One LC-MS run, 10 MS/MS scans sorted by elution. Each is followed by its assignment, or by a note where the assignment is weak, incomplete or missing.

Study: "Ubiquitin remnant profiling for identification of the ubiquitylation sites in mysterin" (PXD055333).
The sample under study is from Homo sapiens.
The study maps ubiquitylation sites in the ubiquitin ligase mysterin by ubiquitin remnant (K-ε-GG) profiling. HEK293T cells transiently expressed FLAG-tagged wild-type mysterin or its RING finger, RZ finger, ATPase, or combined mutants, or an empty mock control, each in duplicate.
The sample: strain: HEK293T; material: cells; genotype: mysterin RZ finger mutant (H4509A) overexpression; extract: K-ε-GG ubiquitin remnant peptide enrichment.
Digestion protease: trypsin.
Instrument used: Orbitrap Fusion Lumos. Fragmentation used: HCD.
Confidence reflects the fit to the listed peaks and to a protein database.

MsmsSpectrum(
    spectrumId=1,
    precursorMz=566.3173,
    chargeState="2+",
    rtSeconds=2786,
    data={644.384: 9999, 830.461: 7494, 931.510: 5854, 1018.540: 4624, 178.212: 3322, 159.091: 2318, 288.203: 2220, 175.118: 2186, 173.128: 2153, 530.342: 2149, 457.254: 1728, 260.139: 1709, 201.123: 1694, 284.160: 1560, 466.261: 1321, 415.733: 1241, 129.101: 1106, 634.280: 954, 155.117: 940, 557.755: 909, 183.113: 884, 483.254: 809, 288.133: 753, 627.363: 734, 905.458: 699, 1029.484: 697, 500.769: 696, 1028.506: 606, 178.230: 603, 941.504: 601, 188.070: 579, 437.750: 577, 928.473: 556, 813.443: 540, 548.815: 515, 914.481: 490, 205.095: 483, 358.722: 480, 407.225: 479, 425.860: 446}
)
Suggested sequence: LSTWNK(gg)LR
Match confidence: 0.99
Competing matches: none in contention
PTMs: a diglycine remnant of ubiquitin on K6
Formula: C50H82N16O14
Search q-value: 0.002
Taxon: Homo sapiens
Interpreted peaks: Imm-W 159.091, a2 173.128, y1 175.118, b2-H2O 183.113, b2 201.123, int TW-CO 260.139, b3-H2O 284.160, int TW 288.133, y2 288.203, y5-NH3++ 407.225, y5++ 415.733, y6-H2O++ 457.254, y6++ 466.261, y7-H2O++ 500.769, y3 530.342, y4-NH3 627.363, y4 644.384, y5-NH3 813.443, y5 830.461, y6-NH3 914.481, y6 931.510, y7 1018.540

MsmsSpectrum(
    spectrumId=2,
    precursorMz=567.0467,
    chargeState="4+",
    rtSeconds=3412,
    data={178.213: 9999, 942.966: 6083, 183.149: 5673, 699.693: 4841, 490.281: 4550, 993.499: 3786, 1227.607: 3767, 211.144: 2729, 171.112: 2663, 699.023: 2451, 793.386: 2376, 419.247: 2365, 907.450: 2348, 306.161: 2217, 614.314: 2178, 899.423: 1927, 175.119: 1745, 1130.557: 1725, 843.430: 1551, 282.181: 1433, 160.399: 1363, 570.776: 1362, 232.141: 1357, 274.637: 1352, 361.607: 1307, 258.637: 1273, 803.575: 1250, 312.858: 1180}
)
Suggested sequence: AVPIAQK(gg)SEPHSLSSEALMR
Match confidence: 0.99
Competing matches: none in contention
PTMs: a diglycine remnant of ubiquitin on K7
Formula: C96H161N29O32S
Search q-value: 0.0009
Taxon: Homo sapiens
Interpreted peaks: b2 171.112, y1 175.119, int PI-CO 183.149, int PI 211.144, int PIA 282.181, y2 306.161, y3 419.247, y4 490.281, y11++ 614.314, y18+++ 699.023, y7 793.386, y14++ 843.430, y15++ 907.450, y16++ 942.966, y9 993.499, y10 1130.557, y11 1227.607

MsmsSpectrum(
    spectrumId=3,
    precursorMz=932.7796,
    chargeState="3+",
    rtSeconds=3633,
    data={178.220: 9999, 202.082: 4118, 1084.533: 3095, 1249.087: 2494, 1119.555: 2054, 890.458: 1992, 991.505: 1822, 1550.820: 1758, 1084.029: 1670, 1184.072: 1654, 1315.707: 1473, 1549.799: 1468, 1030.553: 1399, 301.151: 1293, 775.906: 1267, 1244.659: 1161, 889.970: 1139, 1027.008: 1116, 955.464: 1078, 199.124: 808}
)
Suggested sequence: SNVEEADAAMAASPHAVDGNTVELK(gg)R
Match confidence: 0.90
Competing matches: none in contention
PTMs: a diglycine remnant of ubiquitin on K25
Formula: C114H186N36O44S
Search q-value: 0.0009
Taxon: Homo sapiens
Interpreted peaks: b2 202.082, b3 301.151, y16++ 889.970, y17++ 955.464, y8 1030.553, y20++ 1084.029, y20++ isotope 1084.533, y21++ 1119.555, y22++ 1184.072, y10 1244.659, y11 1315.707, y13 1549.799

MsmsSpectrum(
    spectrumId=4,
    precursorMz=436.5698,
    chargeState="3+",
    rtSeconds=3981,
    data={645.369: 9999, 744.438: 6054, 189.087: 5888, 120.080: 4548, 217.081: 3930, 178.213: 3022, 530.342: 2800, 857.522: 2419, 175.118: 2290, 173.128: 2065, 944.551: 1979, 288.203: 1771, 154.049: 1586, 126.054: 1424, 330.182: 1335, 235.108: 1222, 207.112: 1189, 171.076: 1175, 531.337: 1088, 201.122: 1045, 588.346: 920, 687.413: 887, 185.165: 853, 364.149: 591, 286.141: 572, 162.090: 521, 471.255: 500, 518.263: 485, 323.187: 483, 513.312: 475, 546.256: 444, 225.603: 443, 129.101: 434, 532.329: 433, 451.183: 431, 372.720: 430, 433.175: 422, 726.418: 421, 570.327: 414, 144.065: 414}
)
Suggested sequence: SEFSLVDK(gg)LR
Match confidence: 0.99
Competing matches: none in contention
PTMs: a diglycine remnant of ubiquitin on K8
Formula: C57H94N16O19
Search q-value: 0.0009
Taxon: Homo sapiens
Interpreted peaks: Imm-F 120.080, int SL-CO 173.128, y1 175.118, a2 189.087, int SL 201.122, int FS-CO 207.112, b2 217.081, int FS 235.108, y2 288.203, y4++ 323.187, b3 364.149, y5++ 372.720, b4-H2O 433.175, b4 451.183, int DK(gg)L 471.255, y3-NH3 513.312, y3 530.342, b5-H2O 546.256, int LVDK(gg) 570.327, y4 645.369, y5-H2O 726.418, y5 744.438, y6 857.522, y7 944.551

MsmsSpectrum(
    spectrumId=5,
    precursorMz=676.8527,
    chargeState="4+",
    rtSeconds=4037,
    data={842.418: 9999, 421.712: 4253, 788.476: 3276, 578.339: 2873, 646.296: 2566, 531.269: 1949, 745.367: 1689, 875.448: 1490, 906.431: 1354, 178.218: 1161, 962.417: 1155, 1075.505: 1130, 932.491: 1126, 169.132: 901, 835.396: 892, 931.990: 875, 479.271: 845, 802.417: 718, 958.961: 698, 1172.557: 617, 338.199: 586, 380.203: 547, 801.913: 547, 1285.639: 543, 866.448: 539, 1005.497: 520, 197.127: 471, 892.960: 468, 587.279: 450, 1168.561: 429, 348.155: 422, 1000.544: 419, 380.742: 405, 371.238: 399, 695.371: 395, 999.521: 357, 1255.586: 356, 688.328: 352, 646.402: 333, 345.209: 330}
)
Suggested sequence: K(gg)HVVPLPDGK(gg)STDFLPVDC(cam)PVR
Match confidence: 0.85
Competing matches: anything else (confidence 0.15)
PTMs: a diglycine remnant of ubiquitin on K1, a diglycine remnant of ubiquitin on K10 and carbamidomethylation on C19
Formula: C119H190N34O36S
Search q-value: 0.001
Taxon: Homo sapiens
Interpreted peaks: int VP-CO 169.132, int VP 197.127, b5++ 338.199, y3 371.238, b2 380.203, y7++ 421.712, b3 479.271, y4 531.269, b4 578.339, y5 646.296, y6 745.367, b6 788.476, b13++ 801.913, b13++ isotope 802.417, y7 842.418, b14-H2O++ 866.448, b14++ 875.448, b15++ 931.990, b15++ isotope 932.491, y16++ 958.961

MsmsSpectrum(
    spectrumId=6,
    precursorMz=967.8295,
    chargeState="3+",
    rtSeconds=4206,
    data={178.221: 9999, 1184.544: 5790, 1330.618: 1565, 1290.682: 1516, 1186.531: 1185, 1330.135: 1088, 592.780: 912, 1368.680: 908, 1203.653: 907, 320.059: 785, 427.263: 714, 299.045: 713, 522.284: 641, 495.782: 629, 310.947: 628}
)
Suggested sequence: HNINIGITNVDVK(gg)AIPADSPTDQEPK at M+1
Match confidence: 0.60
Competing matches: anything else (confidence 0.40)
Interpreted peaks: int K(gg)AI 427.263, y11++ 592.780, y11 1184.544, b12 1290.682, y13 1368.680

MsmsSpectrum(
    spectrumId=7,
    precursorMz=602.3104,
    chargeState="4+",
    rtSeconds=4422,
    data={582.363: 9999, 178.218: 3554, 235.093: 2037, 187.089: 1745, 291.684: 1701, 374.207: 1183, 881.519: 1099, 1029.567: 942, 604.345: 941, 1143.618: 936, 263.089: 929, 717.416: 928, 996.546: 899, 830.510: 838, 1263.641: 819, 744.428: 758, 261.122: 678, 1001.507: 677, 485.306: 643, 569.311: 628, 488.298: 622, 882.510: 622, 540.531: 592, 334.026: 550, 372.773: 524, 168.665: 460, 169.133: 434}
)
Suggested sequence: MMEN(deam)GIKPVYVFDGK(gg)PPQLK
Match confidence: 0.90
Competing matches: none in contention
PTMs: deamidation on N4 and a diglycine remnant of ubiquitin on K15
Formula: C109H172N26O31S2
Taxon: Homo sapiens
Interpreted peaks: a2 235.093, b2 263.089, y5++ 291.684, y4 485.306, y5 582.363, y7 881.519, y8 996.546, y9 1143.618

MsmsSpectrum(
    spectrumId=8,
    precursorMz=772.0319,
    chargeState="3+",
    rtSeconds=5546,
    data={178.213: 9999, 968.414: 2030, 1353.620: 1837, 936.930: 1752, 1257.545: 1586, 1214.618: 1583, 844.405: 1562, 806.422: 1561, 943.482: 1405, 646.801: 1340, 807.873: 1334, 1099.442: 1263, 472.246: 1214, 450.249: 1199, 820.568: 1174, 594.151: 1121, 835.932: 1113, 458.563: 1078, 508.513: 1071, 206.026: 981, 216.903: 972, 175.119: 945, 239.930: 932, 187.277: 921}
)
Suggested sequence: K(gg)TLNASDVLSAMEEMEFQR at M+1
Match confidence: 0.90
Competing matches: none in contention
PTMs: a diglycine remnant of ubiquitin on K1
Formula: C96H157N27O35S2
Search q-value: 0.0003
Taxon: Homo sapiens
Interpreted peaks: y1 175.119, y3 450.249, b8++ 472.246, b7 844.405, b8 943.482, y7 968.414, y8 1099.442, b11 1214.618, y10 1257.545

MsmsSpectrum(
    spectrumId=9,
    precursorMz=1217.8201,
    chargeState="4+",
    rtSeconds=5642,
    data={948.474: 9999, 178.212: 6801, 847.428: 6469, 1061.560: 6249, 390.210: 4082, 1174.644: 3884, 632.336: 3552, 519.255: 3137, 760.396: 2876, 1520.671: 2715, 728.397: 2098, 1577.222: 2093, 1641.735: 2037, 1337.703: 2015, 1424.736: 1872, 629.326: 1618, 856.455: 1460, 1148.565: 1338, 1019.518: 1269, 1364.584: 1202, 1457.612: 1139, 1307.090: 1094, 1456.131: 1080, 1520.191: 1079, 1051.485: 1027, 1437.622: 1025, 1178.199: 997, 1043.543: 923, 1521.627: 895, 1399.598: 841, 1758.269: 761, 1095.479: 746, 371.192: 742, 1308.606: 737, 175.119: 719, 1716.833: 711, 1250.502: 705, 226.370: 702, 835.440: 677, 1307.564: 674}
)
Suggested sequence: TDGK(gg)IVQYEC(cam)EGDTC(cam)QEEK(gg)IDALQLEYSYLLTSQLESQR
Match confidence: 0.85
Competing matches: anything else (confidence 0.15)
PTMs: a diglycine remnant of ubiquitin on K4, carbamidomethylation on C10, carbamidomethylation on C15 and a diglycine remnant of ubiquitin on K19
Formula: C205H323N55O78S2
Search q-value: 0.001
Taxon: Homo sapiens
Interpreted peaks: y1 175.119, int QLE 371.192, y3 390.210, y4 519.255, b5 629.326, y5 632.336, b6 728.397, y6 760.396, y7 847.428, b7 856.455, y8 948.474, b8 1019.518, y9-H2O 1043.543, b25+++ 1051.485, y9 1061.560, b9 1148.565, y10 1174.644, b10 1308.606, y11 1337.703, b22++ 1399.598, y12 1424.736, b11 1437.622, b23++ 1456.131, b24++ 1520.191, y14 1716.833

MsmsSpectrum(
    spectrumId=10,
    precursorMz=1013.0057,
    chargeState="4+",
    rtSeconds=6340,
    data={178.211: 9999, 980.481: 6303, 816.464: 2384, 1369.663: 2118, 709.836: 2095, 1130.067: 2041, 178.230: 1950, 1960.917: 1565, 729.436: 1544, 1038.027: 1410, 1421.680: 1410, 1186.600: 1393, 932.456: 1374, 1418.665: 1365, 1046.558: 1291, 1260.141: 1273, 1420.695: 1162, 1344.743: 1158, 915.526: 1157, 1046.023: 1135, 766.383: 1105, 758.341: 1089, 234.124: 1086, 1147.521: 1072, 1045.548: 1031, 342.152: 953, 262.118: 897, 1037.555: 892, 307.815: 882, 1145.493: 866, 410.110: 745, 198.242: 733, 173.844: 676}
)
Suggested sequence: none found